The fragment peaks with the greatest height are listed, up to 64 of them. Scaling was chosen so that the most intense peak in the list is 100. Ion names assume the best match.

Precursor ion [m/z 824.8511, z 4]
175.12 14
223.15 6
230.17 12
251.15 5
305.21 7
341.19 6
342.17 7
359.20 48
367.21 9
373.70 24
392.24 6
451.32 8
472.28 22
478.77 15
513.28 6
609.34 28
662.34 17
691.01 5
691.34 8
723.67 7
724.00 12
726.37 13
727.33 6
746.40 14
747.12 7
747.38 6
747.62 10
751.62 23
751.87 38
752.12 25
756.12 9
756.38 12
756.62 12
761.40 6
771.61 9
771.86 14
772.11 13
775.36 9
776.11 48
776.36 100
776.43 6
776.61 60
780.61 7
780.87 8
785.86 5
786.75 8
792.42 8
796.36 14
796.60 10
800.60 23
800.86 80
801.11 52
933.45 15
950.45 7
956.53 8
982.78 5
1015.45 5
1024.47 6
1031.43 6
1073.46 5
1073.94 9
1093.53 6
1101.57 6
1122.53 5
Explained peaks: y1 175.12 | y3 359.20 | y4 472.28 | y5 609.34 | y6 746.40 | y6(2+) 373.70 | y8 956.53 | y8(2+) 478.77 | y13(2+) 775.36 | b1 392.24 | y3-H2O 341.19 | y3-NH3 342.17 | y9-H3PO4(2+) 513.28 | y13-H3PO4(2+) 726.37 | b5-H3PO4 662.34 | b6-H3PO4 761.40 | tag ion 305.21
Likeliest peptide: (+304.21)-SGSGS(+79.97)VGNGSSRYS(+79.97)PSQNS(+79.97)PIHHIPSR 20% / (+304.21)-SGS(+79.97)GSVGNGSSRYS(+79.97)PSQNS(+79.97)PIHHIPSR 15% / (+304.21)-SGSGSVGNGS(+79.97)SRYS(+79.97)PSQNS(+79.97)PIHHIPSR 10% / (+304.21)-SGSGSVGNGSS(+79.97)RYS(+79.97)PSQNS(+79.97)PIHHIPSR 10%
Precursor neutral mass: 3295.375 Da

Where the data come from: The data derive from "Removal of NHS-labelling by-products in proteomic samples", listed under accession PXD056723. The study's record names Homo sapiens and Bos taurus. Sample details: strain: Expi293; material: cell line tryptic peptides; treatment: pooled quench conditions; extract: phosphopeptide enriched (Zr IMAC); pooled channels: Tris, hydroxylamine, methylamine quench. The sample was digested using trypsin. Spectra from Orbitrap Ascend, fragmentation method HCD.